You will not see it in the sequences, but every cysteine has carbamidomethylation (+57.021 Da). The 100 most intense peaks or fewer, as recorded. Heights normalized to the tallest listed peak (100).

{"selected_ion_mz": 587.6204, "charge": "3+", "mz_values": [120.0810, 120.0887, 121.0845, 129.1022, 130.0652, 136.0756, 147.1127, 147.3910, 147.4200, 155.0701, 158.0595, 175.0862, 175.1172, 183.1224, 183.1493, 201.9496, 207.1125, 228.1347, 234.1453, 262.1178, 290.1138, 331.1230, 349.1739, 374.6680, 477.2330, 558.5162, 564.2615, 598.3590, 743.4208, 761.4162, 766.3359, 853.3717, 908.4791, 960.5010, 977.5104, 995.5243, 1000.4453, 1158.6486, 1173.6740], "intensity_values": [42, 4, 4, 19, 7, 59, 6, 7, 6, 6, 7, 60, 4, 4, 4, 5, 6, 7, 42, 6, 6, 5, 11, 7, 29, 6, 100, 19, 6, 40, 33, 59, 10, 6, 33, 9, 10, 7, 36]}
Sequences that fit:
* KLVQEYFSW(ox)SGADSK	strong
Mass error: -1.3 ppm
Cleavages seen: 9 of 14
Source protein: Elongation factor 1-gamma (LOC113496222, A0A7E5VSE4)
Residues: 398-412
Species: Trichoplusia ni
Peak annotations:
* 564.2615 = y6
* 175.0862 = y3²⁺
* 853.3717 = y8
* 136.0756 = imm Y
* 120.0810 = imm F
* 234.1453 = y2
* 761.4162 = b6
* 766.3359 = y7
* 977.5104 = b8-H2O
* 477.2330 = y5
* 598.3590 = b5
* 129.1022 = y1-H2O
* 349.1739 = y3
* 1000.4453 = y9
* 908.4791 = b7
* 995.5243 = b8
* 374.6680 = y7-H2O²⁺
* 228.1347 = internal VQ
* 262.1178 = internal SW(ox)-CO
* 147.1127 = y1
* 290.1138 = internal SW(ox)
* 743.4208 = b6-H2O
* 331.1230 = internal SGAD
* 121.0845 = imm F M+1

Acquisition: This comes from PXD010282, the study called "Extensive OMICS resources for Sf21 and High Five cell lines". The study's record names Spodoptera frugiperda and Trichoplusia ni. Experimental condition: strain: High Five; material: cells; extract: tryptic peptides, high pH reversed-phase prefractionated; method: MaxQuant Andromeda peak list, HCD FTMS. Digestion protease: trypsin. Fragment m/z values are singly charged equivalents where a charge could be assigned, and as recorded otherwise.